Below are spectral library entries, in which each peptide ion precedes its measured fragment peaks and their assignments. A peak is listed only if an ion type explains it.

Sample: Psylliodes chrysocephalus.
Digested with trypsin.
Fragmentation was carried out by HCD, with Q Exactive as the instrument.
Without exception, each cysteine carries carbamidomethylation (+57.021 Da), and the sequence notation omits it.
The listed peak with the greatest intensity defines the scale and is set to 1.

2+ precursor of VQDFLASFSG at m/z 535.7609
84.045/0.04 immonium Q-17
86.097/0.95 immonium L/I
88.040/0.04 immonium D
101.072/0.04 immonium Q
120.081/1.00 immonium F
145.061/0.08 y2-18
163.071/0.59 y2
207.113/0.17 internal-SF-28
211.108/0.04 b2-17
228.135/0.12 b2
233.166/0.03 internal-FL-28
235.108/0.21 internal-SF
244.093/0.07 internal-QD
261.158/0.03 internal-FL
263.102/0.06 internal-DF
292.128/0.03 y3-18
310.138/0.07 y3
322.139/0.04 internal-SFS
332.197/0.01 internal-FLA
343.160/0.10 b3
376.186/0.09 internal-DFL
379.159/0.05 y4-18
391.161/0.05 internal-QDF
397.171/0.01 y4
447.223/0.05 internal-DFLA
450.193/0.01 y5-18
462.232/0.03 a4
473.204/0.03 b4-17
490.228/0.05 b4
504.247/0.03 internal-QDFL
603.317/0.06 b5
674.344/0.01 b6
743.365/0.05 b7-18
761.381/0.01 b7
Certainty: almost certain

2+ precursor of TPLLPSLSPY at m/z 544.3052
86.097/0.78 immonium L/I
136.076/0.03 immonium Y
171.112/0.02 a2
182.081/0.03 y1
199.108/0.03 b2
279.134/1.00 y2
280.166/0.03 internal-LPS-18
294.181/0.02 b3-18
298.176/0.03 internal-LPS
312.191/0.17 b3
324.228/0.05 internal-PLL
366.166/0.06 y3
385.208/0.07 internal-PSLS
397.282/0.05 a4
407.264/0.03 b4-18
425.278/0.15 b4
609.359/0.04 b6
722.448/0.02 b7
791.467/0.05 b8-18
809.477/0.02 b8
Certainty: almost certain

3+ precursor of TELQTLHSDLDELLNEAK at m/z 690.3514
147.113/0.23 y1
197.128/0.06 internal-TL-18
200.140/0.05 y2-18
201.124/0.06 y2-17
203.103/0.92 a2
213.088/0.06 b2-18
215.139/0.13 internal-TL
218.150/0.18 y2
225.125/0.05 internal-EL-18
231.097/1.00 b2
242.150/0.16 internal-LQ
243.133/0.09 internal-EL
325.188/0.08 internal-LQT-18
326.172/0.05 b3-18
329.183/0.06 y3-18
343.200/0.07 internal-LQT
344.186/0.07 b3
347.192/0.06 y3
352.201/0.08 internal-TLH
357.175/0.05 internal-LNE
461.236/0.23 y4
574.320/0.28 y5
683.338/0.08 y12-18(2+)
687.409/0.17 y6
692.337/0.27 y12(2+)
748.885/0.06 y13(2+)
790.401/0.09 y14-18(2+)
799.410/0.23 y14(2+)
816.444/0.16 y7
854.429/0.13 y15-18(2+)
854.926/0.32 y15-17(2+)
863.440/0.10 y15(2+)
910.974/0.10 y16-18(2+)
911.476/0.15 y16-17(2+)
919.979/0.63 y16(2+)
931.475/0.15 y8
975.500/0.05 y17-18(2+)
984.505/0.07 y17(2+)
1044.559/0.07 y9
1159.594/0.08 y10
1246.621/0.20 y11
1382.641/0.05 b12
1383.674/0.20 y12
Certainty: almost certain